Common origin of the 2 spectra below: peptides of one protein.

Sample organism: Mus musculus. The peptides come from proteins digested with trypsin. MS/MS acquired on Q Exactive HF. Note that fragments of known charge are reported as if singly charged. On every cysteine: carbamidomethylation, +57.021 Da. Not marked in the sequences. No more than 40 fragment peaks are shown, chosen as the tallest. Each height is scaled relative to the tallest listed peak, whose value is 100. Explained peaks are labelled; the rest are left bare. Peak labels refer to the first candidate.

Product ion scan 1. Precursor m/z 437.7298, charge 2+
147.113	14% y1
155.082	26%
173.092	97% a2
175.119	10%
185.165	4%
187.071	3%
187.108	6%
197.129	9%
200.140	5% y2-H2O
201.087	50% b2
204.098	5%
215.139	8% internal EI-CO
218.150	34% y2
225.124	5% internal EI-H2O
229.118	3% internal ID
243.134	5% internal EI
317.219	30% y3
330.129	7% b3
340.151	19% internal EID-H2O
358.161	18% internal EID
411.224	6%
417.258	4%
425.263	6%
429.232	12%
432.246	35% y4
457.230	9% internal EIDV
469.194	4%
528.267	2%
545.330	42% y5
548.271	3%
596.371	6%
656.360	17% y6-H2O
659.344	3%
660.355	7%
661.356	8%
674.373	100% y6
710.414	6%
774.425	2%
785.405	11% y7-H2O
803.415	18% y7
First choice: AEEIDVAK, probability 0.99

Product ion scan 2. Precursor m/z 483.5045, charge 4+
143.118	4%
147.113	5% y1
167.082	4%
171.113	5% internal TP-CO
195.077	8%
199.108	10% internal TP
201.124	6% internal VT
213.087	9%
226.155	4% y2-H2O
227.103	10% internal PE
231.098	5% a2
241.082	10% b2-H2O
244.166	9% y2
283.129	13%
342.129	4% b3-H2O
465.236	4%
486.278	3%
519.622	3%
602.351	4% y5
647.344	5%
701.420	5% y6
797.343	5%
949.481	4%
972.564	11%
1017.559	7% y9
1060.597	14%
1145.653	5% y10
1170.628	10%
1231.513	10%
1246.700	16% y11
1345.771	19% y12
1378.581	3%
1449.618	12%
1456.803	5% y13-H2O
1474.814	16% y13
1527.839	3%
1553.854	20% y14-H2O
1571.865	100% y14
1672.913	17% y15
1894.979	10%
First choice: EETPEVTKTSQVEKTPK, probability 0.99

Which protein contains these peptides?
Microtubule-associated protein 1B (Map1b, P14873).